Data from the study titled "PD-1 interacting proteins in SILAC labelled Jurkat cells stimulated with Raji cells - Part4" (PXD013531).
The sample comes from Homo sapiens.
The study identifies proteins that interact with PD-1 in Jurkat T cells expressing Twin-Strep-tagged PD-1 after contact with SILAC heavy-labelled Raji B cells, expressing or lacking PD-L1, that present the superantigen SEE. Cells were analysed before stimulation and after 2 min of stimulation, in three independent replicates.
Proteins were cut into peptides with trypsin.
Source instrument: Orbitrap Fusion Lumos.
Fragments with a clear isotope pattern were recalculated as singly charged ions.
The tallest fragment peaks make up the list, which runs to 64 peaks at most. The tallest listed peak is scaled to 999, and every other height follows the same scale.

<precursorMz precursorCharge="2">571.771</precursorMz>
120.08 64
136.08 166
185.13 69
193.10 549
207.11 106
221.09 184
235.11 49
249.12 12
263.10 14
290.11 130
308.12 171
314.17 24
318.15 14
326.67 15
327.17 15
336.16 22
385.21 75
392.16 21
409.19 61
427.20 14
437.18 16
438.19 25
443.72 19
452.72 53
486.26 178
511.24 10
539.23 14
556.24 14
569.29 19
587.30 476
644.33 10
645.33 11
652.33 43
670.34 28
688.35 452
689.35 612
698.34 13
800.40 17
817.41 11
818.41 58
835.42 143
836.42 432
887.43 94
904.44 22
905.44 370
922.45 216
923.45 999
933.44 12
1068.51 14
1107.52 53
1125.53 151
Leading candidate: GYSFTTTAER[Label:13C(6)15N(4)]
Confidence: high
Runners-up: none in contention
PTMs: a heavy SILAC label on R10
Intensity explained: 51%
Bond coverage: 8 of 9
Measured neutral mass: 1141.527 Da
Peak assignments: 185.13 -> y1 | 314.17 -> y2 | 385.21 -> y3 | 486.26 -> y4 | 587.30 -> y5 | 688.35 -> y6 | 835.42 -> y7 | 922.45 -> y8 | 221.09 -> b2 | 308.12 -> b3 | 556.24 -> b5 | 569.29 -> y5-H2O | 670.34 -> y6-H2O | 817.41 -> y7-H2O | 904.44 -> y8-H2O | 452.72 -> y8-H2O++ | 290.11 -> b3-H2O | 437.18 -> b4-H2O | 193.10 -> a2 | 207.11 -> internal-SF-CO | 235.11 -> internal-SF | 249.12 -> internal-FT | 318.15 -> internal-SFT-H2O | 336.16 -> internal-SFT | 120.08 -> immonium F | 136.08 -> immonium Y